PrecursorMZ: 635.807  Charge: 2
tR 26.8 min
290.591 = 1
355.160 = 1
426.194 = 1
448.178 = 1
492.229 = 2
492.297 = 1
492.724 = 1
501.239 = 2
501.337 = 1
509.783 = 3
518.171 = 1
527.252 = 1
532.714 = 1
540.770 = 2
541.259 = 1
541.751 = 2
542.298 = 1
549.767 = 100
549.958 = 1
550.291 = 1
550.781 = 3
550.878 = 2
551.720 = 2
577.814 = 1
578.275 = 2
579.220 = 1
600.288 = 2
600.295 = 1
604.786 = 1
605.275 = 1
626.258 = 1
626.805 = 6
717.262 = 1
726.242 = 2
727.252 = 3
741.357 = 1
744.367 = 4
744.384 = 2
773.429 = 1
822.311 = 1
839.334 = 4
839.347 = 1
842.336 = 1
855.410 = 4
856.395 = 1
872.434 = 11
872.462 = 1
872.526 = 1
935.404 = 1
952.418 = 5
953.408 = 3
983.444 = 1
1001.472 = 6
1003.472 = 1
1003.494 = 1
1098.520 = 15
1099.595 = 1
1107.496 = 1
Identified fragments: 355.160 = int. PEQ | 492.229 = y7-18^2+ | 492.724 = y7-17^2+ | 501.239 = y7^2+ | 501.337 = y4 | 527.252 = b5 | 540.770 = y8-18^2+ | 541.259 = y8-17^2+ | 549.767 = y8^2+ | 600.288 = y9^2+ | 626.805 = precursor-18^2+ | 744.367 = y5 | 839.334 = int. PEQY[Phospho]QI | 855.410 = y6-17 | 872.434 = y6 | 983.444 = y7-18 | 1001.472 = y7 | 1098.520 = y8 | 1107.496 = b9-17
Rank 1: ATPEQY[Phospho]QILK
Confidence: near certain
Modifications: phosphorylation on Y6
Chemical formula: C54H88N13O20P
Calculated monoisotopic mass: 1269.6006 Da
Matched intensity: 72%
Bonds covered: 6 of 9
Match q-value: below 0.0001
From protein: Farnesyl pyrophosphate synthase (FDPS, P14324)
Organism: Homo sapiens
Observed mass: 1269.599 Da

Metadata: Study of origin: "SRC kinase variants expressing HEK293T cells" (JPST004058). The sample material stems from Homo sapiens. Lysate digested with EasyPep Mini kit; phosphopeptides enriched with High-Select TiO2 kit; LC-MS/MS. Sample details: strain: HEK293T; material: cell lysate; extract: TiO2 phosphopeptide enrichment. Cleavage enzyme: trypsin.